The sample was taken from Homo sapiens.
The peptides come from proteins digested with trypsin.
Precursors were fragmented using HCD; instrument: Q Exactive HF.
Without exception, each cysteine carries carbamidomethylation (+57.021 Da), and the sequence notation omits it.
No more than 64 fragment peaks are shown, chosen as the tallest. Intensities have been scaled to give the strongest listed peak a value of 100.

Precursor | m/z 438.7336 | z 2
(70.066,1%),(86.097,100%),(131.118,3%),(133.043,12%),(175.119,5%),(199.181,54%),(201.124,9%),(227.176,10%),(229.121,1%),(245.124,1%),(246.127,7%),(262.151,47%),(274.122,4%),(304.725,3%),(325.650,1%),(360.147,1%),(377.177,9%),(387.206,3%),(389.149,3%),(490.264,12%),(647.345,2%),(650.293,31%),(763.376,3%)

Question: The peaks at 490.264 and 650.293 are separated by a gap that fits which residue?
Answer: Gap 160.029: cysteine (C) with carbamidomethylation, residue mass 160.031.

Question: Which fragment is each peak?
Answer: 175.12 y1; 262.15 y2; 377.18 y3; 490.26 y4; 650.29 y5; 325.65 y5^2; 763.38 y6; 227.18 b2; 387.21 b3; 245.12 y2-NH3; 199.18 a2; 201.12 int. LD-CO; 229.12 int. LD; 246.13 int. LC-CO; 274.12 int. LC; 389.15 int. CLD; 86.10 Imm-L/I; 133.04 Imm-C(cam)

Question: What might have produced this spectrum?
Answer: LLCLDSR
Reliability: 0.99

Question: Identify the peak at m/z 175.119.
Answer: The peak at m/z 175.119 is the ion y1, which here means the last residue (R), charge 1+.

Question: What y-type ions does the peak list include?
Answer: y1, y2, y3, y4, y5 and y6.

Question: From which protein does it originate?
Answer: Protein kintoun (DNAAF2, Q9NVR5), residues 306 to 312.